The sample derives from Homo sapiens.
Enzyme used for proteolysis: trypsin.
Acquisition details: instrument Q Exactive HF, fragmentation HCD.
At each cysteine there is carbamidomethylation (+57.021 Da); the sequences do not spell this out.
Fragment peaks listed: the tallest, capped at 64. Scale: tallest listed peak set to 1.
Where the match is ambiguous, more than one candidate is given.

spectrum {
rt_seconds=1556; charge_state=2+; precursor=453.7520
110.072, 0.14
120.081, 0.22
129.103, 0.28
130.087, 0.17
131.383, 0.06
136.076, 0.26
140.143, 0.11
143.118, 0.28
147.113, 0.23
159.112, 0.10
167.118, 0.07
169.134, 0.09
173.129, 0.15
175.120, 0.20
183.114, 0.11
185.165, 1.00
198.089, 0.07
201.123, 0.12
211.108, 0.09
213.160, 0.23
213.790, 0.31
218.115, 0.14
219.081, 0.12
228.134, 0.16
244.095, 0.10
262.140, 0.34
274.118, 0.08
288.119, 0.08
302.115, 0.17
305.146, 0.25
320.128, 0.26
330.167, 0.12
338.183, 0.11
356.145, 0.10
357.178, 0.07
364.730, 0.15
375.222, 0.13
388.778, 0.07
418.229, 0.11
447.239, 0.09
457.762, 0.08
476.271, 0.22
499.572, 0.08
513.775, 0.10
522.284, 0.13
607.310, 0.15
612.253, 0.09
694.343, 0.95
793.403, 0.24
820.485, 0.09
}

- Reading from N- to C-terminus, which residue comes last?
  The residue is lysine (K).

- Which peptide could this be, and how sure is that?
  IVSMTLDK [confident, 99%]

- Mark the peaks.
  129.103 [y1-18]; 130.087 [y1-17]; 147.113 [y1]; 185.165 [a2]; 213.160 [b2]; 219.081 [internal SM]; 262.140 [y2]; 302.115 [internal SMT-18]; 320.128 [internal SMT]; 330.167 [internal TLD]; 375.222 [y3]; 476.271 [y4]; 607.310 [y5]; 694.343 [y6]